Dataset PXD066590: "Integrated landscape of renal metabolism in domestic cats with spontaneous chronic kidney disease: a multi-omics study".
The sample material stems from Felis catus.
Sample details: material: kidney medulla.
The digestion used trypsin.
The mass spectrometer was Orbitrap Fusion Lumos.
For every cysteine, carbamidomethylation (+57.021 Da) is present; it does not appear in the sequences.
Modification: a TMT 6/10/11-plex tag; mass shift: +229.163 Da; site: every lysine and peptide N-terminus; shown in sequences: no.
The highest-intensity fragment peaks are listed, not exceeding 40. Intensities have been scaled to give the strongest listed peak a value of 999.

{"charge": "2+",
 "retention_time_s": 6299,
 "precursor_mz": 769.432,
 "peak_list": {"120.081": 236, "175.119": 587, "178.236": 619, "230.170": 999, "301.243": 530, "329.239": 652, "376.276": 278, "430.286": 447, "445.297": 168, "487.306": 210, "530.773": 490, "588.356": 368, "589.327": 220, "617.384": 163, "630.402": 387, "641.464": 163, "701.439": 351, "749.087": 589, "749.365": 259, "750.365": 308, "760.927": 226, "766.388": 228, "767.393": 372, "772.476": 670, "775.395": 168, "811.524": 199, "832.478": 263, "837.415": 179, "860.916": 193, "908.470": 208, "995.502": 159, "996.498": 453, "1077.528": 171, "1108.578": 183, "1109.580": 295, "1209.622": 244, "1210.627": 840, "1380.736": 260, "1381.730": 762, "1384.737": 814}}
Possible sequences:
1. VTLSAAPPSYFR [very strong]
PTMs: only the fixed ones
Intensity explained: 41%
Backbone bonds with an ion: 7 of 11
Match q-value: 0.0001
Protein match: Spondin-1 (SPON1, A0ABI7XIF1)
Measured neutral mass: 1536.849 Da
Order not shown by the fragments: P7-F11
Peak assignments: {"120.081": "immonium F", "175.119": "y1", "230.170": "whole tag", "301.243": "a1", "329.239": "b1", "430.286": "b2", "630.402": "b4", "701.439": "b5", "749.365": "y6-NH3", "766.388": "y6", "772.476": "b6", "908.470": "y8", "995.502": "y9", "1108.578": "y10", "1209.622": "y11"}
Likely also present: GTVTPFPGFDERADAETLR (3+, m/z 770.06): b3 487.306, b4 588.356, y5 589.327, y7 775.395, b6 832.478